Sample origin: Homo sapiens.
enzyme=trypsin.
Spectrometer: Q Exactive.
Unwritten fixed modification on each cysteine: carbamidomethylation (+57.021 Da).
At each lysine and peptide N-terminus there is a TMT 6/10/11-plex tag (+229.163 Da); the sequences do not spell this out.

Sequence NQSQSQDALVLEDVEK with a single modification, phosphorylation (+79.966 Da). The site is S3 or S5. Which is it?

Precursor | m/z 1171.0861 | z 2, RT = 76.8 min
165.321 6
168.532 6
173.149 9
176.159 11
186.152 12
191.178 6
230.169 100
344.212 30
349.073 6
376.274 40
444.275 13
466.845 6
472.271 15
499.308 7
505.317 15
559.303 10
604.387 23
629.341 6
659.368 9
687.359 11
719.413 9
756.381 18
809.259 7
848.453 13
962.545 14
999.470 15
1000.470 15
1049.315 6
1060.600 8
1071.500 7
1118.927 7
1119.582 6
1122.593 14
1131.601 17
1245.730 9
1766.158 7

The location is S5: NQSQS[Phospho]QDALVLEDVEK. S5, not S3, is consistent with b3 at 559.303 and b4 at 687.359.

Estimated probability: 0.99
Ion assignments:
230.169  cleaved tag
344.212  b1
376.274  y1
444.275  a2
472.271  b2
505.317  y2
559.303  b3
604.387  y3
659.368  a4
687.359  b4
719.413  y4
756.381  b5-H3PO4
848.453  y5
999.470  y15^2
1060.600  y7